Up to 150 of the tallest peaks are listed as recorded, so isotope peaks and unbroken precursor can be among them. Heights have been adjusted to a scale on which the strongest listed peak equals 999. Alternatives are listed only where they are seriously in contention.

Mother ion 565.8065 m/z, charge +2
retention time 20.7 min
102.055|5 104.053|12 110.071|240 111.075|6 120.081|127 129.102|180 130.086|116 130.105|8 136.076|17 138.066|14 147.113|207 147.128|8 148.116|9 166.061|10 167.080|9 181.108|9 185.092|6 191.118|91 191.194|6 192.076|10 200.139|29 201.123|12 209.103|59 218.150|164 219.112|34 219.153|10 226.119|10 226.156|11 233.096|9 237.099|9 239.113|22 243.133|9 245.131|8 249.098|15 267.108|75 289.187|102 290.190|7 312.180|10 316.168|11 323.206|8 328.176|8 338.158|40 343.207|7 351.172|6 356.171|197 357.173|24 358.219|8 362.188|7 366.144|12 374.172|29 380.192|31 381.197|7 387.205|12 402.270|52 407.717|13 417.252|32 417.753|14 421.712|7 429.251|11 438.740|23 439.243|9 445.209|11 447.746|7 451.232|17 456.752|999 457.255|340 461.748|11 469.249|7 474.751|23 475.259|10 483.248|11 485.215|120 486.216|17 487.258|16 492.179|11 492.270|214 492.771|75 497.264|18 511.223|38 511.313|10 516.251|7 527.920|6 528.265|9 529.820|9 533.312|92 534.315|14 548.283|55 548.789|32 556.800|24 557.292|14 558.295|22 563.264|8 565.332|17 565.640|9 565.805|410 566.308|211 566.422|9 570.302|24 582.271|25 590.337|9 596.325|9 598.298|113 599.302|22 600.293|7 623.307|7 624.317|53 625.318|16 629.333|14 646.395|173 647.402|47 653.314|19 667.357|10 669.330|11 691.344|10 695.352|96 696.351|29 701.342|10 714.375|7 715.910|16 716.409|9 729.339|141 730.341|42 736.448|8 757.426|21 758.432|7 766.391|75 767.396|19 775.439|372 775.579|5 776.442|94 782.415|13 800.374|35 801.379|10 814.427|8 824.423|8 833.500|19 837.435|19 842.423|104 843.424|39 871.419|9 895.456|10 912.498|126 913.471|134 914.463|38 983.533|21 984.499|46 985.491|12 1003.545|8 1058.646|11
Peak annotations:
102.055,E immonium
104.053,M immonium
110.071,H immonium
111.075,H immonium 13C
120.081,F immonium
129.102,y1-H2O
130.086,y1-NH3
130.105,y1-H2O 13C
147.113,y1
148.116,y1 13C
181.108,internal AH-CO
191.118,a2
200.139,y2-H2O
201.123,y2-NH3
209.103,internal AH
218.150,y2
219.112,b2
219.153,y2 13C
239.113,internal HE-CO
243.133,internal EI
245.131,internal IM
249.098,internal HE-H2O
267.108,internal HE
289.187,y3
290.190,y3 13C
316.168,internal MLA
328.176,a3
338.158,b3-H2O
356.171,b3
357.173,b3 13C
374.172,internal EIM
380.192,internal HEI
381.197,internal HEI 13C
387.205,internal MLAA
402.270,y4
421.712,b7++
429.251,internal IMLA
447.746,y8-H2O++
451.232,internal AHEI
456.752,y8++
457.255,y8++ 13C
485.215,b4
486.216,b4 13C
487.258,internal EIML
492.270,y9++
492.771,y9++ 13C
533.312,y5
534.315,y5 13C
556.800,parent-H2O++
557.292,parent-NH3++
565.805,parent++
566.308,parent++ 13C
570.302,a5
598.298,b5
599.302,b5 13C
646.395,y6
647.402,y6 13C
701.342,a6
729.339,b6
730.341,b6 13C
757.426,y7-H2O
758.432,y7-H2O 13C
775.439,y7
776.442,y7 13C
814.427,a7
842.423,b7
843.424,b7 13C
895.456,b8-H2O
912.498,y8
983.533,y9
984.499,b9
Assignment: FAHEIMLAAK
ID confidence: 99%
Formula: C52H83N13O13S | Monoisotopic mass: 1129.5954 Da | Precursor error: +2.7 ppm | Intensity explained: 81% | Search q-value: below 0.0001 | Protein's organism: Akkermansia muciniphila | Neutral mass: 1129.598 Da
Apparently also in the isolation window: EMDDPGAIGTDVPKPPKPAPAR (4+, m/z 565.54): y3 343.207, y7 736.448, y8 833.500, y10 1058.646

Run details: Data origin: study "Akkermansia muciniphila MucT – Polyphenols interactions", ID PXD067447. The specimen is from Akkermansia muciniphila ATCC BAA-835. Conditions of this sample: strain: MucT (ATCC BAA-835); material: cells; medium: basal medium; treatment: vehicle control; time: 12 h. The digestion used trypsin. Instrument and fragmentation method: Orbitrap Exploris 480, HCD.